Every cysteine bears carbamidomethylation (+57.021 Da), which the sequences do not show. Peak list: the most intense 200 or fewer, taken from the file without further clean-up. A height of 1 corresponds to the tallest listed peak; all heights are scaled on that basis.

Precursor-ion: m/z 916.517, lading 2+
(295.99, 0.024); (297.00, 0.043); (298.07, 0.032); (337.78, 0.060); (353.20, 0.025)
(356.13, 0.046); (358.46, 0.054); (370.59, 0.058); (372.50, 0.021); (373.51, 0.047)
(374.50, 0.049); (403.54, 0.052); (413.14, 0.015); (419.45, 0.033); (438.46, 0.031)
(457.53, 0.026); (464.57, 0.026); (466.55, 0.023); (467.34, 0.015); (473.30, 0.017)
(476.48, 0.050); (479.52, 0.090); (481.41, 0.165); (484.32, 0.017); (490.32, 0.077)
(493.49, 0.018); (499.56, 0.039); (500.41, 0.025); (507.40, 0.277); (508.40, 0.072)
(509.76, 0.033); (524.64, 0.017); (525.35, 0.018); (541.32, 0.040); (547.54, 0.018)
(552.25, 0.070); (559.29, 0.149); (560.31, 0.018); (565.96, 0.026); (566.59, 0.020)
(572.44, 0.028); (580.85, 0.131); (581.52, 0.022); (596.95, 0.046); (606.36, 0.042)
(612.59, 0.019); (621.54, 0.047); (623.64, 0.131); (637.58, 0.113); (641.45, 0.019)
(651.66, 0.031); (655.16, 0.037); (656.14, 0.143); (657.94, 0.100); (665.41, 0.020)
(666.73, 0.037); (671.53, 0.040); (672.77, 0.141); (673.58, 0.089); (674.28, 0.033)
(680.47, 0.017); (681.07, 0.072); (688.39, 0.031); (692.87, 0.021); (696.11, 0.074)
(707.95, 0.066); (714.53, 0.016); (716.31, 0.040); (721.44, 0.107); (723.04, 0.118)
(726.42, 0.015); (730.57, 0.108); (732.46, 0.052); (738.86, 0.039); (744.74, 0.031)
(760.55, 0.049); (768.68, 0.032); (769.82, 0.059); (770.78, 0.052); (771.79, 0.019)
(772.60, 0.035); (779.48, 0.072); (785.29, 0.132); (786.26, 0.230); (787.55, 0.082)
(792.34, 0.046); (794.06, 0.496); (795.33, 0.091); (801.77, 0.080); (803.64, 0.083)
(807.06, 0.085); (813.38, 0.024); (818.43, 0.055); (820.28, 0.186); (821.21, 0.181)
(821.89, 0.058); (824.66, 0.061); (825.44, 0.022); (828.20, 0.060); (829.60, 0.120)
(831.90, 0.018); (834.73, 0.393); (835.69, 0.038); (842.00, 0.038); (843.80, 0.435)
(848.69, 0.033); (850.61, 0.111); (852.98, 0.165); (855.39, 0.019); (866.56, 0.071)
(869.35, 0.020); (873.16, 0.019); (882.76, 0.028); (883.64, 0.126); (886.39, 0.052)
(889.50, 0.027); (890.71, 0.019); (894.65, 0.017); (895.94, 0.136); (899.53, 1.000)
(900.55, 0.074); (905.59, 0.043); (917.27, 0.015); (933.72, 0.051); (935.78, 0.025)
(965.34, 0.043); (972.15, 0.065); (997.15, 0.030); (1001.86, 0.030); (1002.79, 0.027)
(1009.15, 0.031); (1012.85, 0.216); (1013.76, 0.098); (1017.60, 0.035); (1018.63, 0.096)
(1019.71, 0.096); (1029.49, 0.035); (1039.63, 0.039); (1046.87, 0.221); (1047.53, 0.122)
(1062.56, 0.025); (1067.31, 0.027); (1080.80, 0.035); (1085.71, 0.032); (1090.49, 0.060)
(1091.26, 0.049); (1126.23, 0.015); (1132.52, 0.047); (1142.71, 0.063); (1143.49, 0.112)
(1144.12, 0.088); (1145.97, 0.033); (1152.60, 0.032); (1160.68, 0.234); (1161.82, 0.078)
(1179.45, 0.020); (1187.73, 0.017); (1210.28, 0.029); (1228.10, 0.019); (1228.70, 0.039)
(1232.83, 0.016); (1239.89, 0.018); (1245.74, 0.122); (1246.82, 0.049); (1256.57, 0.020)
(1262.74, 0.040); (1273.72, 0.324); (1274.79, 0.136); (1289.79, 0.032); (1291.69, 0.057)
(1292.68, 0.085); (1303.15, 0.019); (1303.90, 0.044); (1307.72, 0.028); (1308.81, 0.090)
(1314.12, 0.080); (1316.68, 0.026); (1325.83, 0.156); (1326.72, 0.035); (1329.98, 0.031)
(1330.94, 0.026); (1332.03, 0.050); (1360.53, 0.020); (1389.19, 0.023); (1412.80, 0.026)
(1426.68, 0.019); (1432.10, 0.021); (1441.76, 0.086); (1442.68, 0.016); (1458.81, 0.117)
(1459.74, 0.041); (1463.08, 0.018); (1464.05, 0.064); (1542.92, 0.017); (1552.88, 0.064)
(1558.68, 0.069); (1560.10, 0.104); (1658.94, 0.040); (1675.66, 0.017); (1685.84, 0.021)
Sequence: RVNHPSEILNIGQQVK (very strong)
Modifications: none; Elemental formula: C79H134N26O24; Calculated mass: 1831.0064 Da; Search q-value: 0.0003; Protein match: 30S ribosomal protein S1 (rpsA, A0A7G6RH38); Protein positions: 233-248; Species: Rhizobium leguminosarum; Precursor neutral mass: 1831.019 Da; Residues whose order the peaks leave open: R1-H4, S6-E7, G12-Q13
Fragment annotation:
559.29: y5
786.26: y7
899.53: y8
1012.85: y9
1228.70: y11
1325.83: y12
507.40: b4
820.28: b7
1046.87: b9
1160.68: b10
580.85: b10 2+
1273.72: b11
637.58: b11 2+
1458.81: b13
794.06: b14 2+
1685.84: b15
843.80: b15 2+
541.32: y5-H2O
1308.81: y12-NH3
353.20: b3-NH3
490.32: b4-NH3
803.64: b7-NH3
1142.71: b10-H2O
1441.76: b13-NH3
834.73: b15-H2O 2+
1018.63: a9
1245.74: a11
508.40: b4 iso1
560.31: y5 iso1
900.55: y8 iso1
1013.76: y9 iso1
1161.82: b10 iso1
1274.79: b11 iso1
1326.72: y12 iso1
1442.68: b13-NH3 iso1
1459.74: b13 iso1

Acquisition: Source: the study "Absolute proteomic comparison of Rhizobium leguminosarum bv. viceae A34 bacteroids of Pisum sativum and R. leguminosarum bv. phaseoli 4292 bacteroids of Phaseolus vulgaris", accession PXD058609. Experimental condition: material: root nodule bacteroids. The peptides result from digestion with trypsin. MS/MS on LTQ Orbitrap, fragmentation by CID. Low-resolution MS/MS; allow 0.5 m/z on fragment masses.